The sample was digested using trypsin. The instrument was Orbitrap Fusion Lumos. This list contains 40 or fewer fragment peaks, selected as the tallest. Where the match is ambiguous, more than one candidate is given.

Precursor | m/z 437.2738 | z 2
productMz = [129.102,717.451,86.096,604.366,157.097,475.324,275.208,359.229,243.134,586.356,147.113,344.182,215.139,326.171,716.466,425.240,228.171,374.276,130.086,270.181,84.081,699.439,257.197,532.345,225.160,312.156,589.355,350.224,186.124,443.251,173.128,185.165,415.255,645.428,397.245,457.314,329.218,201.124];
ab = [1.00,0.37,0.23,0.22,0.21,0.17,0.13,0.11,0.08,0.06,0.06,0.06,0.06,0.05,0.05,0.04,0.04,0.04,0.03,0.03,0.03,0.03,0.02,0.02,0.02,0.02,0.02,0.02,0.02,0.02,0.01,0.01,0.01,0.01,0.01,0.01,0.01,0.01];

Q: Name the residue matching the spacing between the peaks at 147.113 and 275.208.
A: They sit 128.095 apart, and that matches lysine (K) (residue mass 128.095).

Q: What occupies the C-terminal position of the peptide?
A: K, that is, lysine.

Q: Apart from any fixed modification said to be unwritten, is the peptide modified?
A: Nope.

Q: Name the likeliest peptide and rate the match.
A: GVLETVKK (0.99)

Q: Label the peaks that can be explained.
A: imm K-NH3 84.081; imm L/I 86.096; a2 129.102; y1-NH3 130.086; y1 147.113; b2 157.097; internal TV-CO 173.128; internal TV 201.124; internal LE-CO 215.139; internal VK 228.171; internal LE 243.134; y2-H2O 257.197; b3 270.181; y2 275.208; internal LET-H2O 326.171; internal TVK 329.218; internal LET 344.182; y6-H2O^2 350.224; y6^2 359.229; y3 374.276; internal VLET 443.251; y4-H2O 457.314; y4 475.324; y5-H2O 586.356; y5 604.366; y6-H2O 699.439; y6 717.451

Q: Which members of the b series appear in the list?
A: b2 and b3.

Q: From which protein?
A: starch synthase (CTM50_01900, A0A1P8JNM6), residues 127 to 134; number of other genes with the same peptide: 4.

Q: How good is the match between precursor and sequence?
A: Error in ppm: -0.1 (calculated m/z 437.2738).

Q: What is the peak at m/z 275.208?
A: The peak at m/z 275.208 comes from y2, that is, the last 2 residues (KK), charge 1+.